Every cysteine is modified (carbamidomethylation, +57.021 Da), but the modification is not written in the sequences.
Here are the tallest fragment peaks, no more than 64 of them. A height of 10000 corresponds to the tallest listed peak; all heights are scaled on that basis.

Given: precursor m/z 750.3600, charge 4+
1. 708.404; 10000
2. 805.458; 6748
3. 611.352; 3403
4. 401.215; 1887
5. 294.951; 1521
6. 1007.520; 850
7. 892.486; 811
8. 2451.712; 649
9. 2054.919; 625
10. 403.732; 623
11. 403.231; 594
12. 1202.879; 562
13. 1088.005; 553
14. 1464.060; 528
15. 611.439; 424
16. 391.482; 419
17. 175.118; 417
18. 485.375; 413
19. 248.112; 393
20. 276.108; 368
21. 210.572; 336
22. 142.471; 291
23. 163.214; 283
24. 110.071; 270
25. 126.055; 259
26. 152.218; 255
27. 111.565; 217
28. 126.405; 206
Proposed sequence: (carb)-HNIAGTTHSGAEKDVDVSEDSPPPLPER - 90%
Modifications: carbamylation on the N-terminus
Elemental formula: C125H196N38O48
Mass error: +1.5 ppm
Matched intensity: 74%
Bond coverage: 7 of 27
Source protein: Tyrosine-protein phosphatase non-receptor type 12 (PTPN12, Q05209)
Protein positions: 653-680
Stretches of unproven order: H1-E19, P24-L25, P26-E27
Peak annotations: 708.404 is y6, 805.458 is y7, 611.352 is y5, 401.215 is y3, 1007.520 is y9, 892.486 is y8, 403.231 is y7^2, 175.118 is y1, 110.071 is imm(H)

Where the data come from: Species sampled: Homo sapiens. Peptides were produced with trypsin as the protease. The fragmentation method was HCD.